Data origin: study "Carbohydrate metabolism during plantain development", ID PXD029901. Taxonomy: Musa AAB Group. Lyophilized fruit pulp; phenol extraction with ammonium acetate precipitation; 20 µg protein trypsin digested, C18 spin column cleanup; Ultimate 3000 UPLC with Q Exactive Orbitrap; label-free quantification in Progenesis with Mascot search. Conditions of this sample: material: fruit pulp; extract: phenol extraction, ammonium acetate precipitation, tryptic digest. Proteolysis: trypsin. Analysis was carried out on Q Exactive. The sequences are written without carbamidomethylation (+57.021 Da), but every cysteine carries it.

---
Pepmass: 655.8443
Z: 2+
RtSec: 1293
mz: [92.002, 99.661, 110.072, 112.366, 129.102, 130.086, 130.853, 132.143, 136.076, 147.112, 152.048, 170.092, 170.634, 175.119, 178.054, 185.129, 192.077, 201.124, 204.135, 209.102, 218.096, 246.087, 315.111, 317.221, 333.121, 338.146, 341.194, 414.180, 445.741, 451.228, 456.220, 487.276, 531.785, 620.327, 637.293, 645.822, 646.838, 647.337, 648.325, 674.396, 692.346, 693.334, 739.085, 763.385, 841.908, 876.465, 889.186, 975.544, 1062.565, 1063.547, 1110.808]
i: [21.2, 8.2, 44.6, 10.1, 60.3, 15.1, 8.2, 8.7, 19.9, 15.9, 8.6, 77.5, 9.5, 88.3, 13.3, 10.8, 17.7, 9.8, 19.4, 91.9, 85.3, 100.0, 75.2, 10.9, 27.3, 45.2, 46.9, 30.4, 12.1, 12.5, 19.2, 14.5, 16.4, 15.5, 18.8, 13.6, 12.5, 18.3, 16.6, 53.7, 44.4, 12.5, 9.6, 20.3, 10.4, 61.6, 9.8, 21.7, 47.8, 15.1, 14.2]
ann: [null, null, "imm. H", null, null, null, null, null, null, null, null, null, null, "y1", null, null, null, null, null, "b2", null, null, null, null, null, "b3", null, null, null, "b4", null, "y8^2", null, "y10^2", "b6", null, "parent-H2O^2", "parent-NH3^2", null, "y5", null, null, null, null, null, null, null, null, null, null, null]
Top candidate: AHEIADLRTER
Estimated confidence: firm
Modified residues: none
Monoisotopic mass: 1309.6739 Da
Precursor mass error: +0.1 ppm
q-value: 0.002
Precursor neutral mass: 1309.674 Da